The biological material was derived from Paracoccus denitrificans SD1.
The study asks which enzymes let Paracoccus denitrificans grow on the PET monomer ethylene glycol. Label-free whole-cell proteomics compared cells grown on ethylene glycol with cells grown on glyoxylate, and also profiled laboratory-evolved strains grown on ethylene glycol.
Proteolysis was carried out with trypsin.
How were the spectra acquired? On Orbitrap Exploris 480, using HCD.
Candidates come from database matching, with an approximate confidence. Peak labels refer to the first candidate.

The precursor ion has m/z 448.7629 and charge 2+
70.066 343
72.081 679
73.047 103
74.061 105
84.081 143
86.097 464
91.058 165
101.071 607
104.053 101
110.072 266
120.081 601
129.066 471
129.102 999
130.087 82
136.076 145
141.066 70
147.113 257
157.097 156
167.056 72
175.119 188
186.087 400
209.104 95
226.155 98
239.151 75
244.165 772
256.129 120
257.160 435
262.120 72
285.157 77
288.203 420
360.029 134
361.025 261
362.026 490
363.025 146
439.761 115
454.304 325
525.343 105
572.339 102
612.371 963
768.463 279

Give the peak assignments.
m/z 147.113: y1 +K
m/z 244.165: y2 +P
m/z 454.304: y4 +PL
m/z 525.343: y5 +A
m/z 612.371: y6 +S
m/z 768.463: y8 +GV
m/z 129.066: b2 +GA
m/z 186.087: b3 +G
m/z 285.157: b4 +V
m/z 129.102: y1-18
m/z 130.087: y1-17
m/z 226.155: y2-18
m/z 101.071: a2
m/z 257.160: a4
m/z 439.761: parent-18^2
m/z 157.097: int(GV)
m/z 256.129: int(SAP)
m/z 70.066: imm. P
m/z 72.081: imm. V
m/z 84.081: imm. K-17
m/z 86.097: imm. L/I

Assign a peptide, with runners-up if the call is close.
1) GAGVSAPLPK | 0.99

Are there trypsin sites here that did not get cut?
No site was missed.